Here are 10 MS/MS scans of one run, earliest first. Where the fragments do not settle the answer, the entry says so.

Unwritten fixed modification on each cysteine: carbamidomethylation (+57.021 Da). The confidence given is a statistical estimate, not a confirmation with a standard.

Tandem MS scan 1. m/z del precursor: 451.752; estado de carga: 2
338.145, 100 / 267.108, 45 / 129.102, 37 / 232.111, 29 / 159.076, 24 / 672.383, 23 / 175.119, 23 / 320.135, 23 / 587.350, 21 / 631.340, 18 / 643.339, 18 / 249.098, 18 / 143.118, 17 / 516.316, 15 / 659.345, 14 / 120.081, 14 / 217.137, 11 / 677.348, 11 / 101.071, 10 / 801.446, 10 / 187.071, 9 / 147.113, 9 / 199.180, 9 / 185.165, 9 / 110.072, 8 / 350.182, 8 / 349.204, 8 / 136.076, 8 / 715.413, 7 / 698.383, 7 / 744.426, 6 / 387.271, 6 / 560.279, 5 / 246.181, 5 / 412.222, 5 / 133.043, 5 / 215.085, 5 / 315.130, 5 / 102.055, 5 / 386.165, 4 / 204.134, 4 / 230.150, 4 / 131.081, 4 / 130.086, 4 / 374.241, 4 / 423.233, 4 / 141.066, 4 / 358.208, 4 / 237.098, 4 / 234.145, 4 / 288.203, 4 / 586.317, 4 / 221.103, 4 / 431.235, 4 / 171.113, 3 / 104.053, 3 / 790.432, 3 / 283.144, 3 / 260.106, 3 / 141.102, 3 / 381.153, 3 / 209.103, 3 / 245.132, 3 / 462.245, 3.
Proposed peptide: TGIDNGVVK
Confidence: high, 90%
Modified residues: none
Order not shown by the fragments: N5-V7
Peaks accounted for:
338.145, 100 <none> / 267.108, 45 <none> / 129.102, 37 <y1-H2O+> / 232.111, 29 <none> / 159.076, 24 <b2+> / 672.383, 23 <none> / 175.119, 23 <none> / 320.135, 23 <none> / 587.350, 21 <none> / 631.340, 18 <y6+> / 643.339, 18 <none> / 249.098, 18 <none> / 143.118, 17 <none> / 516.316, 15 <y5+> / 659.345, 14 <none> / 120.081, 14 <none> / 217.137, 11 <none> / 677.348, 11 <none> / 101.071, 10 <none> / 801.446, 10 <y8+> / 187.071, 9 <none> / 147.113, 9 <y1+> / 199.180, 9 <none> / 185.165, 9 <none> / 110.072, 8 <none> / 350.182, 8 <none> / 349.204, 8 <none> / 136.076, 8 <none> / 715.413, 7 <none> / 698.383, 7 <none> / 744.426, 6 <y7+> / 387.271, 6 <none> / 560.279, 5 <none> / 246.181, 5 <y2+> / 412.222, 5 <none> / 133.043, 5 <none> / 215.085, 5 <none> / 315.130, 5 <none> / 102.055, 5 <none> / 386.165, 4 <none> / 204.134, 4 <none> / 230.150, 4 <none> / 131.081, 4 <a2+> / 130.086, 4 <y1-NH3+> / 374.241, 4 <none> / 423.233, 4 <none> / 141.066, 4 <b2-H2O+> / 358.208, 4 <none> / 237.098, 4 <none> / 234.145, 4 <none> / 288.203, 4 <none> / 586.317, 4 <none> / 221.103, 4 <none> / 431.235, 4 <none> / 171.113, 3 <none> / 104.053, 3 <none> / 790.432, 3 <none> / 283.144, 3 <none> / 260.106, 3 <none> / 141.102, 3 <none> / 381.153, 3 <none> / 209.103, 3 <none> / 245.132, 3 <none> / 462.245, 3 <none>.

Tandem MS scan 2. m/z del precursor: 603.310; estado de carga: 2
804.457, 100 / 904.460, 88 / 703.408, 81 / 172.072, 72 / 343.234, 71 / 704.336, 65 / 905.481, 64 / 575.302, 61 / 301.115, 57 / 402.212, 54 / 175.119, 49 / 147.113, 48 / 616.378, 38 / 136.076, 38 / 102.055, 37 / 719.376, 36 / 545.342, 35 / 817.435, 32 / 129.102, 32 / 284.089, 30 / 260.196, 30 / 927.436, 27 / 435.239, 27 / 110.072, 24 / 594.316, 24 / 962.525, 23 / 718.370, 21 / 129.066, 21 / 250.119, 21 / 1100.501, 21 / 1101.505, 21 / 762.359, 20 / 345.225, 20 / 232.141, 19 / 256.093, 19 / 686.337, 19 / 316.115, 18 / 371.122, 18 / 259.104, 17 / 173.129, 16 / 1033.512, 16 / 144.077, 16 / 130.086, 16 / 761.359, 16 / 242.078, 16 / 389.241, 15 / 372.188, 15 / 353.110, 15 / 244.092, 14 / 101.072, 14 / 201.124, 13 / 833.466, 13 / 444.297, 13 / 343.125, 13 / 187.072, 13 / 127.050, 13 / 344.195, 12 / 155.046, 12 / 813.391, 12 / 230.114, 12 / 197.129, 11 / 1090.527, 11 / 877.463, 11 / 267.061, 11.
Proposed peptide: AGDGTTSATVLGR
Confidence: very high, 99%
Modified residues: none
Order not shown by the fragments: A1-G2
Peaks accounted for:
804.457, 100 <y8+> / 904.460, 88 <none> / 703.408, 81 <y7+> / 172.072, 72 <none> / 343.234, 71 <none> / 704.336, 65 <none> / 905.481, 64 <none> / 575.302, 61 <none> / 301.115, 57 <b4+> / 402.212, 54 <none> / 175.119, 49 <y1+> / 147.113, 48 <none> / 616.378, 38 <y6+> / 136.076, 38 <none> / 102.055, 37 <none> / 719.376, 36 <none> / 545.342, 35 <y5+> / 817.435, 32 <none> / 129.102, 32 <none> / 284.089, 30 <none> / 260.196, 30 <none> / 927.436, 27 <none> / 435.239, 27 <none> / 110.072, 24 <none> / 594.316, 24 <none> / 962.525, 23 <y10+> / 718.370, 21 <none> / 129.066, 21 <b2+> / 250.119, 21 <none> / 1100.501, 21 <none> / 1101.505, 21 <none> / 762.359, 20 <none> / 345.225, 20 <y3+> / 232.141, 19 <y2+> / 256.093, 19 <none> / 686.337, 19 <none> / 316.115, 18 <none> / 371.122, 18 <none> / 259.104, 17 <none> / 173.129, 16 <none> / 1033.512, 16 <none> / 144.077, 16 <none> / 130.086, 16 <none> / 761.359, 16 <none> / 242.078, 16 <none> / 389.241, 15 <none> / 372.188, 15 <none> / 353.110, 15 <none> / 244.092, 14 <b3+> / 101.072, 14 <a2+> / 201.124, 13 <none> / 833.466, 13 <none> / 444.297, 13 <y4+> / 343.125, 13 <none> / 187.072, 13 <none> / 127.050, 13 <none> / 344.195, 12 <none> / 155.046, 12 <none> / 813.391, 12 <none> / 230.114, 12 <none> / 197.129, 11 <none> / 1090.527, 11 <none> / 877.463, 11 <none> / 267.061, 11 <none>.

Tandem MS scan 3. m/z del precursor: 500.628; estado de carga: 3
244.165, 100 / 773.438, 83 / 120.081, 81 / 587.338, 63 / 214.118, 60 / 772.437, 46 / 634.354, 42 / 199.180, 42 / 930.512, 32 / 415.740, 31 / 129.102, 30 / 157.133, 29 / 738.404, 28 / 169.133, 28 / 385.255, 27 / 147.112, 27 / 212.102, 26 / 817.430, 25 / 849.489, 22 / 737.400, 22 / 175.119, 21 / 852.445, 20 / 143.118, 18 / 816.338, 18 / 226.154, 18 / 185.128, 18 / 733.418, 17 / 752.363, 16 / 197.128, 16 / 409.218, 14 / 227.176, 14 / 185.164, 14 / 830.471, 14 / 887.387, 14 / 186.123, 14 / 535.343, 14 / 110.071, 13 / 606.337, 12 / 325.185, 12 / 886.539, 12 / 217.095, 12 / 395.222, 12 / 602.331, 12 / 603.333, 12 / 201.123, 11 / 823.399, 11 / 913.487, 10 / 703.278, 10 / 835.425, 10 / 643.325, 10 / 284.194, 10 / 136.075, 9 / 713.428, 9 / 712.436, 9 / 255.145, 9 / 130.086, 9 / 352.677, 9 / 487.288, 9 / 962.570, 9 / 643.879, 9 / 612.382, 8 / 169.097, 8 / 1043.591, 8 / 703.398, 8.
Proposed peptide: GGVLPNIHQNLLPK
Confidence: very high, 99%
Modified residues: none
Order not shown by the fragments: G1-V3, P5-N6, Q9-L12
Peaks accounted for:
244.165, 100 <y2+> / 773.438, 83 <none> / 120.081, 81 <none> / 587.338, 63 <y10++> / 214.118, 60 <b3+> / 772.437, 46 <none> / 634.354, 42 <b7-NH3+> / 199.180, 42 <none> / 930.512, 32 <none> / 415.740, 31 <none> / 129.102, 30 <y1-H2O+> / 157.133, 29 <none> / 738.404, 28 <none> / 169.133, 28 <none> / 385.255, 27 <none> / 147.112, 27 <y1+> / 212.102, 26 <none> / 817.430, 25 <none> / 849.489, 22 <y7+> / 737.400, 22 <none> / 175.119, 21 <none> / 852.445, 20 <none> / 143.118, 18 <none> / 816.338, 18 <none> / 226.154, 18 <y2-H2O+> / 185.128, 18 <none> / 733.418, 17 <none> / 752.363, 16 <none> / 197.128, 16 <none> / 409.218, 14 <none> / 227.176, 14 <none> / 185.164, 14 <none> / 830.471, 14 <none> / 887.387, 14 <none> / 186.123, 14 <a3+> / 535.343, 14 <none> / 110.071, 13 <Imm-H> / 606.337, 12 <none> / 325.185, 12 <int(LPN)> / 886.539, 12 <none> / 217.095, 12 <none> / 395.222, 12 <none> / 602.331, 12 <none> / 603.333, 12 <none> / 201.123, 11 <none> / 823.399, 11 <none> / 913.487, 10 <none> / 703.278, 10 <none> / 835.425, 10 <none> / 643.325, 10 <none> / 284.194, 10 <none> / 136.075, 9 <none> / 713.428, 9 <none> / 712.436, 9 <y6+> / 255.145, 9 <none> / 130.086, 9 <y1-NH3+> / 352.677, 9 <none> / 487.288, 9 <none> / 962.570, 9 <y8+> / 643.879, 9 <y11++> / 612.382, 8 <none> / 169.097, 8 <none> / 1043.591, 8 <none> / 703.398, 8 <none>.

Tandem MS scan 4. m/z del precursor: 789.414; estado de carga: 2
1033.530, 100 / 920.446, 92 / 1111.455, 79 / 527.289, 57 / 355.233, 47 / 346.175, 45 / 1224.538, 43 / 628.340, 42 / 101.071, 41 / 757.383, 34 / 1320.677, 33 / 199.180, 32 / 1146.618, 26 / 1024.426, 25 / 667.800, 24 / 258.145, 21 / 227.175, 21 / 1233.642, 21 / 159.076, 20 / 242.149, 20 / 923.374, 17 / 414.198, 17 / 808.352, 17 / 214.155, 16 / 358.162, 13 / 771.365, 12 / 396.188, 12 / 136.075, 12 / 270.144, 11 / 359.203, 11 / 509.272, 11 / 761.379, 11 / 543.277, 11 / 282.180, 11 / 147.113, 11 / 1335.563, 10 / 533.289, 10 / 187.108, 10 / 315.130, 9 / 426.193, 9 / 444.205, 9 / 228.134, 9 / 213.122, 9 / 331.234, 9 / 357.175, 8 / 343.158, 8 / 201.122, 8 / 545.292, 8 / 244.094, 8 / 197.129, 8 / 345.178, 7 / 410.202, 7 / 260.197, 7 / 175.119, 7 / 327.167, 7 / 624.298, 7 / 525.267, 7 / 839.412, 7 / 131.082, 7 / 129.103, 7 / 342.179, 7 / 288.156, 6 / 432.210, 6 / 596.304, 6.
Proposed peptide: SAVSSIIYETPAPSR
Confidence: very high, 99%
Modified residues: none
Order not shown by the fragments: S1-A2, P11-A12, P13-S14
Peaks accounted for:
1033.530, 100 <y9+> / 920.446, 92 <y8+> / 1111.455, 79 <none> / 527.289, 57 <y5+> / 355.233, 47 <none> / 346.175, 45 <none> / 1224.538, 43 <none> / 628.340, 42 <y6+> / 101.071, 41 <none> / 757.383, 34 <y7+> / 1320.677, 33 <y12+> / 199.180, 32 <int(II-CO)> / 1146.618, 26 <y10+> / 1024.426, 25 <none> / 667.800, 24 <none> / 258.145, 21 <b3+> / 227.175, 21 <int(II)> / 1233.642, 21 <y11+> / 159.076, 20 <b2+> / 242.149, 20 <none> / 923.374, 17 <none> / 414.198, 17 <b5-H2O+> / 808.352, 17 <none> / 214.155, 16 <none> / 358.162, 13 <none> / 771.365, 12 <none> / 396.188, 12 <none> / 136.075, 12 <Imm-Y> / 270.144, 11 <int(TPA)> / 359.203, 11 <y3+> / 509.272, 11 <none> / 761.379, 11 <none> / 543.277, 11 <none> / 282.180, 11 <none> / 147.113, 11 <none> / 1335.563, 10 <none> / 533.289, 10 <none> / 187.108, 10 <int(VS)> / 315.130, 9 <none> / 426.193, 9 <none> / 444.205, 9 <none> / 228.134, 9 <none> / 213.122, 9 <none> / 331.234, 9 <none> / 357.175, 8 <none> / 343.158, 8 <none> / 201.122, 8 <int(SI)> / 545.292, 8 <b6+> / 244.094, 8 <none> / 197.129, 8 <none> / 345.178, 7 <b4+> / 410.202, 7 <none> / 260.197, 7 <none> / 175.119, 7 <y1+> / 327.167, 7 <b4-H2O+> / 624.298, 7 <none> / 525.267, 7 <none> / 839.412, 7 <none> / 131.082, 7 <a2+> / 129.103, 7 <none> / 342.179, 7 <y3-NH3+> / 288.156, 6 <int(SSI)> / 432.210, 6 <b5+> / 596.304, 6 <none>.

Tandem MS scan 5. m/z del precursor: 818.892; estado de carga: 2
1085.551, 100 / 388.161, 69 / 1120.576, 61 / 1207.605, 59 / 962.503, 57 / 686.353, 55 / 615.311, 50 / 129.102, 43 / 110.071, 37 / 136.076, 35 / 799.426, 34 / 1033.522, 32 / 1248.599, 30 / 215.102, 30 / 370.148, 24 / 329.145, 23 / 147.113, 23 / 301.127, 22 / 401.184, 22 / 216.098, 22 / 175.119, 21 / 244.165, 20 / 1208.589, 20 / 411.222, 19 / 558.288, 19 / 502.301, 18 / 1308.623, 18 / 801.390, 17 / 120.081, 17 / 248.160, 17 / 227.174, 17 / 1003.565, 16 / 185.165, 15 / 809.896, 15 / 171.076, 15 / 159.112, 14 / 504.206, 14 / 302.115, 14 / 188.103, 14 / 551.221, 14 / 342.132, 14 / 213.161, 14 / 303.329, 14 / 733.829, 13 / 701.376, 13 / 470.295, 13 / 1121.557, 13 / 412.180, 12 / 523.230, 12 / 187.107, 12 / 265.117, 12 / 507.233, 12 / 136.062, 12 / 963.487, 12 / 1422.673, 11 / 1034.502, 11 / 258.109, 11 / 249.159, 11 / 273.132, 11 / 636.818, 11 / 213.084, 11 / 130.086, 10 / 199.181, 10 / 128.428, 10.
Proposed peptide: VDNTSSAYIAGFYTK
Confidence: very high, 99%
Modified residues: none
Order not shown by the fragments: V1-D2
Peaks accounted for:
1085.551, 100 <none> / 388.161, 69 <none> / 1120.576, 61 <y10+> / 1207.605, 59 <y11+> / 962.503, 57 <y8+> / 686.353, 55 <y6+> / 615.311, 50 <y5+> / 129.102, 43 <y1-H2O+> / 110.071, 37 <none> / 136.076, 35 <Imm-Y> / 799.426, 34 <y7+> / 1033.522, 32 <y9+> / 1248.599, 30 <none> / 215.102, 30 <b2+> / 370.148, 24 <none> / 329.145, 23 <b3+> / 147.113, 23 <y1+> / 301.127, 22 <none> / 401.184, 22 <none> / 216.098, 22 <int(NT)> / 175.119, 21 <none> / 244.165, 20 <none> / 1208.589, 20 <none> / 411.222, 19 <y3+> / 558.288, 19 <y4+> / 502.301, 18 <none> / 1308.623, 18 <y12+> / 801.390, 17 <none> / 120.081, 17 <Imm-F> / 248.160, 17 <y2+> / 227.174, 17 <none> / 1003.565, 16 <none> / 185.165, 15 <none> / 809.896, 15 <precursor-H2O++> / 171.076, 15 <none> / 159.112, 14 <none> / 504.206, 14 <none> / 302.115, 14 <none> / 188.103, 14 <int(NT-CO)> / 551.221, 14 <none> / 342.132, 14 <none> / 213.161, 14 <none> / 303.329, 14 <none> / 733.829, 13 <none> / 701.376, 13 <none> / 470.295, 13 <none> / 1121.557, 13 <none> / 412.180, 12 <b4-H2O+> / 523.230, 12 <none> / 187.107, 12 <a2+> / 265.117, 12 <int(YT)> / 507.233, 12 <none> / 136.062, 12 <none> / 963.487, 12 <none> / 1422.673, 11 <y13+> / 1034.502, 11 <none> / 258.109, 11 <none> / 249.159, 11 <none> / 273.132, 11 <none> / 636.818, 11 <none> / 213.084, 11 <none> / 130.086, 10 <y1-NH3+> / 199.181, 10 <none> / 128.428, 10 <none>.

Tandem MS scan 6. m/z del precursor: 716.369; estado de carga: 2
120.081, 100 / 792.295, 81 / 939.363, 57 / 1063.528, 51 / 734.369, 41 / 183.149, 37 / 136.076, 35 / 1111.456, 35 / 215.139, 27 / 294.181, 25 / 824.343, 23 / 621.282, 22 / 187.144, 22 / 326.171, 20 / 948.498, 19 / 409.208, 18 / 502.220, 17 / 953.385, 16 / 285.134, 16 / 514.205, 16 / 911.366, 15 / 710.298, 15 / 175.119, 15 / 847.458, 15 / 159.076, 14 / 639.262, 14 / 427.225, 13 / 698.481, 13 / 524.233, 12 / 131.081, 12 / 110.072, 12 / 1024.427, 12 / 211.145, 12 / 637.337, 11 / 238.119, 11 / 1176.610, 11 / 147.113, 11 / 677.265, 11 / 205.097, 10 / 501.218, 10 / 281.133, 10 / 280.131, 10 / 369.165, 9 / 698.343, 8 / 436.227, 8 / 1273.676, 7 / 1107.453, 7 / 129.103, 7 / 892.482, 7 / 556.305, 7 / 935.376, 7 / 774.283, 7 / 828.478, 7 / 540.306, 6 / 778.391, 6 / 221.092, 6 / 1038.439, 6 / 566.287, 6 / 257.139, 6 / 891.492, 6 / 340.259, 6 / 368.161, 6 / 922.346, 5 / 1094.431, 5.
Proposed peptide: GTPIDTIITTEDR
Confidence: very high, 99%
Modified residues: none
Order not shown by the fragments: G1-T2, T9-D12
Peaks accounted for:
120.081, 100 <none> / 792.295, 81 <none> / 939.363, 57 <none> / 1063.528, 51 <y9+> / 734.369, 41 <y6+> / 183.149, 37 <none> / 136.076, 35 <none> / 1111.456, 35 <none> / 215.139, 27 <none> / 294.181, 25 <none> / 824.343, 23 <none> / 621.282, 22 <y5+> / 187.144, 22 <none> / 326.171, 20 <int(PID)> / 948.498, 19 <y8+> / 409.208, 18 <none> / 502.220, 17 <y4-H2O+> / 953.385, 16 <none> / 285.134, 16 <none> / 514.205, 16 <none> / 911.366, 15 <none> / 710.298, 15 <none> / 175.119, 15 <y1+> / 847.458, 15 <y7+> / 159.076, 14 <b2+> / 639.262, 14 <none> / 427.225, 13 <none> / 698.481, 13 <none> / 524.233, 12 <none> / 131.081, 12 <a2+> / 110.072, 12 <none> / 1024.427, 12 <none> / 211.145, 12 <none> / 637.337, 11 <y11++> / 238.119, 11 <b3-H2O+> / 1176.610, 11 <y10+> / 147.113, 11 <none> / 677.265, 11 <none> / 205.097, 10 <none> / 501.218, 10 <none> / 281.133, 10 <none> / 280.131, 10 <none> / 369.165, 9 <none> / 698.343, 8 <none> / 436.227, 8 <none> / 1273.676, 7 <y11+> / 1107.453, 7 <none> / 129.103, 7 <none> / 892.482, 7 <none> / 556.305, 7 <none> / 935.376, 7 <none> / 774.283, 7 <none> / 828.478, 7 <none> / 540.306, 6 <int(PIDTI)> / 778.391, 6 <none> / 221.092, 6 <none> / 1038.439, 6 <none> / 566.287, 6 <none> / 257.139, 6 <none> / 891.492, 6 <none> / 340.259, 6 <none> / 368.161, 6 <none> / 922.346, 5 <none> / 1094.431, 5 <none>.

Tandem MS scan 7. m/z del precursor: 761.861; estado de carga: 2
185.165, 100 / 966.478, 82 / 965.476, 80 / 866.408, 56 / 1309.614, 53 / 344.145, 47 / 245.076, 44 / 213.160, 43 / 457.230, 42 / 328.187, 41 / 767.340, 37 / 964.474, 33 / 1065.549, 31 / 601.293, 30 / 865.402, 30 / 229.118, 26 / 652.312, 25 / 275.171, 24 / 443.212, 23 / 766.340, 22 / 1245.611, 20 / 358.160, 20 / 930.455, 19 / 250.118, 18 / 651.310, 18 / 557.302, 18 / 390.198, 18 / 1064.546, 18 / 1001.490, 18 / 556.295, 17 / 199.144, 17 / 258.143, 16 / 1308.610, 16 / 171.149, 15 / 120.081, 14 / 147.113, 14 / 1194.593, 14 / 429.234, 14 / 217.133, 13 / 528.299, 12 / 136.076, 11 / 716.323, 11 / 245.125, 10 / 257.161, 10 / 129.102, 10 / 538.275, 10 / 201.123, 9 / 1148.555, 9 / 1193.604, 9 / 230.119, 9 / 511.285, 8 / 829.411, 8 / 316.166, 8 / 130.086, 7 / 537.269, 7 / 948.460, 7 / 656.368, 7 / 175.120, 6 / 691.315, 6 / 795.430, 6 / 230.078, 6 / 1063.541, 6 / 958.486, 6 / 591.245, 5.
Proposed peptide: NYPFATIDPEEAR
Confidence: high, 90%
Modified residues: none
Order not shown by the fragments: N1-Y2, P9-A12
Peaks accounted for:
185.165, 100 <none> / 966.478, 82 <none> / 965.476, 80 <none> / 866.408, 56 <none> / 1309.614, 53 <none> / 344.145, 47 <none> / 245.076, 44 <none> / 213.160, 43 <none> / 457.230, 42 <none> / 328.187, 41 <none> / 767.340, 37 <none> / 964.474, 33 <none> / 1065.549, 31 <none> / 601.293, 30 <y5+> / 865.402, 30 <none> / 229.118, 26 <none> / 652.312, 25 <none> / 275.171, 24 <none> / 443.212, 23 <none> / 766.340, 22 <none> / 1245.611, 20 <y11+> / 358.160, 20 <none> / 930.455, 19 <y8+> / 250.118, 18 <a2+> / 651.310, 18 <none> / 557.302, 18 <none> / 390.198, 18 <none> / 1064.546, 18 <none> / 1001.490, 18 <y9+> / 556.295, 17 <none> / 199.144, 17 <none> / 258.143, 16 <none> / 1308.610, 16 <none> / 171.149, 15 <none> / 120.081, 14 <Imm-F> / 147.113, 14 <none> / 1194.593, 14 <none> / 429.234, 14 <none> / 217.133, 13 <none> / 528.299, 12 <none> / 136.076, 11 <Imm-Y> / 716.323, 11 <y6+> / 245.125, 10 <none> / 257.161, 10 <none> / 129.102, 10 <none> / 538.275, 10 <none> / 201.123, 9 <none> / 1148.555, 9 <y10+> / 1193.604, 9 <none> / 230.119, 9 <none> / 511.285, 8 <none> / 829.411, 8 <y7+> / 316.166, 8 <none> / 130.086, 7 <none> / 537.269, 7 <none> / 948.460, 7 <none> / 656.368, 7 <none> / 175.120, 6 <y1+> / 691.315, 6 <none> / 795.430, 6 <none> / 230.078, 6 <none> / 1063.541, 6 <none> / 958.486, 6 <none> / 591.245, 5 <none>.

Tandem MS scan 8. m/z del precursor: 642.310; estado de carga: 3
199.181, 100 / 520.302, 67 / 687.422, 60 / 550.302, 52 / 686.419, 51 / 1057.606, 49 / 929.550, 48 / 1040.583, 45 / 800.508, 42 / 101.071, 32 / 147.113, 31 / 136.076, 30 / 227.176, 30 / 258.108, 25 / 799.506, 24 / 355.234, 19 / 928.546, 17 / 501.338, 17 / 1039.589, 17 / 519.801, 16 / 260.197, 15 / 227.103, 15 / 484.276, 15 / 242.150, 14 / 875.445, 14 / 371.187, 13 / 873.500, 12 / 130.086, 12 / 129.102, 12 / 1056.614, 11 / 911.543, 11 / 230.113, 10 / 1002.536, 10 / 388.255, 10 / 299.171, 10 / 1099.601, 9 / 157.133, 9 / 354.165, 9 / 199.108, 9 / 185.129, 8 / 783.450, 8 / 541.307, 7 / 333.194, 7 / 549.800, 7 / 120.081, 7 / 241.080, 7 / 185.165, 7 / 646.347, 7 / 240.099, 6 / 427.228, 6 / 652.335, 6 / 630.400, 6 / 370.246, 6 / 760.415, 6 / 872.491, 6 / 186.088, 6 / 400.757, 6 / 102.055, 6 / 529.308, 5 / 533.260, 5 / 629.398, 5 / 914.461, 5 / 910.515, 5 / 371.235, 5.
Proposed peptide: SSEEINQYVTQIEQEK
Confidence: moderate, 65%
Peaks accounted for:
199.181, 100 <none> / 520.302, 67 <none> / 687.422, 60 <none> / 550.302, 52 <none> / 686.419, 51 <none> / 1057.606, 49 <none> / 929.550, 48 <none> / 1040.583, 45 <none> / 800.508, 42 <none> / 101.071, 32 <Imm-Q> / 147.113, 31 <y1+> / 136.076, 30 <Imm-Y> / 227.176, 30 <none> / 258.108, 25 <none> / 799.506, 24 <none> / 355.234, 19 <none> / 928.546, 17 <none> / 501.338, 17 <none> / 1039.589, 17 <none> / 519.801, 16 <none> / 260.197, 15 <none> / 227.103, 15 <none> / 484.276, 15 <none> / 242.150, 14 <none> / 875.445, 14 <y7+> / 371.187, 13 <none> / 873.500, 12 <none> / 130.086, 12 <y1-NH3+> / 129.102, 12 <y1-H2O+> / 1056.614, 11 <none> / 911.543, 11 <none> / 230.113, 10 <none> / 1002.536, 10 <none> / 388.255, 10 <none> / 299.171, 10 <none> / 1099.601, 9 <none> / 157.133, 9 <none> / 354.165, 9 <none> / 199.108, 9 <none> / 185.129, 8 <none> / 783.450, 8 <none> / 541.307, 7 <none> / 333.194, 7 <none> / 549.800, 7 <none> / 120.081, 7 <none> / 241.080, 7 <none> / 185.165, 7 <none> / 646.347, 7 <y5+> / 240.099, 6 <none> / 427.228, 6 <none> / 652.335, 6 <none> / 630.400, 6 <none> / 370.246, 6 <none> / 760.415, 6 <none> / 872.491, 6 <none> / 186.088, 6 <none> / 400.757, 6 <none> / 102.055, 6 <Imm-E> / 529.308, 5 <none> / 533.260, 5 <y4+> / 629.398, 5 <none> / 914.461, 5 <none> / 910.515, 5 <none> / 371.235, 5 <none>.

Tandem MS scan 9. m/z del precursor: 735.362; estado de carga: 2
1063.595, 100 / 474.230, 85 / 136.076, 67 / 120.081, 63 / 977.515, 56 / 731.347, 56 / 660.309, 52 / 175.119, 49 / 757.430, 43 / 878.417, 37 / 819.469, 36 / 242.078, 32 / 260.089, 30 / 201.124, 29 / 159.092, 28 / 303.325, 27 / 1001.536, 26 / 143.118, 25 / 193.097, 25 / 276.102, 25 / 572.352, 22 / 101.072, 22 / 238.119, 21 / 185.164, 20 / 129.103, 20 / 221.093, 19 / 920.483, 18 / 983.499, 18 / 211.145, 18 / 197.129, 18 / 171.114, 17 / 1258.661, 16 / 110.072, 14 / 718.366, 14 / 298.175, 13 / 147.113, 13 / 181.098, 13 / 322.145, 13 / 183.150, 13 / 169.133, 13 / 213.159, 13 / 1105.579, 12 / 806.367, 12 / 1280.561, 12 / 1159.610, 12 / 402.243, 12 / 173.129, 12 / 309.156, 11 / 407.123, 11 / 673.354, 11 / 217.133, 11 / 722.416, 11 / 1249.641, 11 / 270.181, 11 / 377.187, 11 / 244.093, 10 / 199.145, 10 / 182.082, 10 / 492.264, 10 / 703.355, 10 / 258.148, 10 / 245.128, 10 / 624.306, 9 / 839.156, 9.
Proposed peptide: GYGSQGYGQGLNLR
Confidence: very high, 99%
Modified residues: none
Order not shown by the fragments: G1-Y2, G3-S4, G8-Q9, G10-L11, N12-L13
Peaks accounted for:
1063.595, 100 <none> / 474.230, 85 <none> / 136.076, 67 <Imm-Y> / 120.081, 63 <none> / 977.515, 56 <y9+> / 731.347, 56 <none> / 660.309, 52 <none> / 175.119, 49 <y1+> / 757.430, 43 <y7+> / 878.417, 37 <none> / 819.469, 36 <none> / 242.078, 32 <none> / 260.089, 30 <none> / 201.124, 29 <none> / 159.092, 28 <none> / 303.325, 27 <none> / 1001.536, 26 <none> / 143.118, 25 <none> / 193.097, 25 <a2+> / 276.102, 25 <none> / 572.352, 22 <y5+> / 101.072, 22 <Imm-Q> / 238.119, 21 <none> / 185.164, 20 <none> / 129.103, 20 <none> / 221.093, 19 <b2+> / 920.483, 18 <y8+> / 983.499, 18 <none> / 211.145, 18 <none> / 197.129, 18 <none> / 171.114, 17 <none> / 1258.661, 16 <none> / 110.072, 14 <none> / 718.366, 14 <none> / 298.175, 13 <none> / 147.113, 13 <none> / 181.098, 13 <none> / 322.145, 13 <none> / 183.150, 13 <none> / 169.133, 13 <none> / 213.159, 13 <none> / 1105.579, 12 <y10+> / 806.367, 12 <none> / 1280.561, 12 <none> / 1159.610, 12 <none> / 402.243, 12 <y3+> / 173.129, 12 <none> / 309.156, 11 <none> / 407.123, 11 <none> / 673.354, 11 <none> / 217.133, 11 <none> / 722.416, 11 <none> / 1249.641, 11 <y12+> / 270.181, 11 <none> / 377.187, 11 <none> / 244.093, 10 <none> / 199.145, 10 <none> / 182.082, 10 <none> / 492.264, 10 <none> / 703.355, 10 <none> / 258.148, 10 <none> / 245.128, 10 <none> / 624.306, 9 <none> / 839.156, 9 <none>.

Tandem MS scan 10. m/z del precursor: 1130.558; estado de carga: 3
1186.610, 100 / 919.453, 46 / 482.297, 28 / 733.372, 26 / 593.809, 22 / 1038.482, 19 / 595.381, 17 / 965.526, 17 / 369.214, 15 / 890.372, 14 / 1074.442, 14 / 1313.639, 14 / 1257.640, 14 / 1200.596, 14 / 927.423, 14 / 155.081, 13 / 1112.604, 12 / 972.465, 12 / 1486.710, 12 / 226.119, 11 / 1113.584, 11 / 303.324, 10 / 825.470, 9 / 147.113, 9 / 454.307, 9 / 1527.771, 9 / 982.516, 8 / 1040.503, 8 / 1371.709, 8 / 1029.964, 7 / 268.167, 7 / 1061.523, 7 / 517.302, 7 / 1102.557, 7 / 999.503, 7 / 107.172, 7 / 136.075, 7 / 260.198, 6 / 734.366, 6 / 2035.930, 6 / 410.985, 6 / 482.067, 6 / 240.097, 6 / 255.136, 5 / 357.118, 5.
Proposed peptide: PGTLIITEGTFPSPQSGGYDNAPGIWSEEQIK
Confidence: high, 90%
Modified residues: none
Order not shown by the fragments: P1-G2, T3-L4, T7-E8, G9-S13, P14-Y19, D20-N21, P23-I25, S27-E28, E29-Q30
Peaks accounted for:
1186.610, 100 <y10+> / 919.453, 46 <y7+> / 482.297, 28 <b5+> / 733.372, 26 <y6+> / 593.809, 22 <y10++> / 1038.482, 19 <y19++> / 595.381, 17 <b6+> / 965.526, 17 <b10-H2O+> / 369.214, 15 <b4+> / 890.372, 14 <none> / 1074.442, 14 <none> / 1313.639, 14 <none> / 1257.640, 14 <y11+> / 1200.596, 14 <none> / 927.423, 14 <none> / 155.081, 13 <b2+> / 1112.604, 12 <b11-H2O+> / 972.465, 12 <none> / 1486.710, 12 <y13+> / 226.119, 11 <int(PQ)> / 1113.584, 11 <none> / 303.324, 10 <none> / 825.470, 9 <b8+> / 147.113, 9 <y1+> / 454.307, 9 <none> / 1527.771, 9 <none> / 982.516, 8 <none> / 1040.503, 8 <none> / 1371.709, 8 <none> / 1029.964, 7 <y19-NH3++> / 268.167, 7 <int(PGI)> / 1061.523, 7 <none> / 517.302, 7 <y4+> / 1102.557, 7 <none> / 999.503, 7 <none> / 107.172, 7 <none> / 136.075, 7 <Imm-Y> / 260.198, 6 <y2+> / 734.366, 6 <none> / 2035.930, 6 <none> / 410.985, 6 <none> / 482.067, 6 <none> / 240.097, 6 <none> / 255.136, 5 <none> / 357.118, 5 <none>.

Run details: The digestion used trypsin. Fragmentation: HCD.